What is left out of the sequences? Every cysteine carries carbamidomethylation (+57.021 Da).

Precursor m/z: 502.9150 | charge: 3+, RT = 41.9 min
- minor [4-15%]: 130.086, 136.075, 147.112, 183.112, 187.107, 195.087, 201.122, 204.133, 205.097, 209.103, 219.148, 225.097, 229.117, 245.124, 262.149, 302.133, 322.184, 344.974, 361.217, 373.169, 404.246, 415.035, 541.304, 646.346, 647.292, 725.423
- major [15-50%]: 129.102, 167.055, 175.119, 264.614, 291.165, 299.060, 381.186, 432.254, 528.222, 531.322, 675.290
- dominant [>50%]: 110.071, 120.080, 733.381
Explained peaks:
110.07: immonium H
120.08: immonium F
175.12: y(1)
187.11: int VS
225.10: b(2)
245.12: y(2)-NH3
262.15: y(2)
264.61: b(5)^2+
302.13: int VSD
361.22: y(3)
373.17: int SDVA
381.19: b(4)
432.25: y(4)
528.22: b(5)
531.32: y(5)
646.35: y(6)
647.29: a(6)
675.29: b(6)
733.38: y(7)
Proposed sequence: HSGVM[Oxidation]FVSDVAVSR (near certain, 99%)
Formula: C64H103N19O21S; Theoretical neutral mass: 1505.7297 Da; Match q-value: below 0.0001; Protein: Nitrogen regulatory protein P-II (NITMOv2_3003, A0A0K2GEN6); Residues whose order the peaks leave open: H1-S2, G3-V4
Likely interfering peptide: LDNGHMILAHISGK (3+), giving y(1) 147.11, y(2) 204.13, b(2) 229.12, y(3) 291.17, y(4) 404.25, y(5) 541.30, y(7) 725.42

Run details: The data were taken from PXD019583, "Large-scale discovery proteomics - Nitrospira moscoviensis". In terms of species, the sample is from Nitrospira moscoviensis. Sample conditions: run type: fraction series; strain: M-1; genome: NZ_CP011801.1; material: cells; medium: NOB mineral salts medium with nitrite; setting: membrane bioreactor, steady state; extract: soluble protein fraction, high pH reversed-phase fractionated; fraction: high pH fraction 6. The protease here was trypsin. MS used: Q Exactive.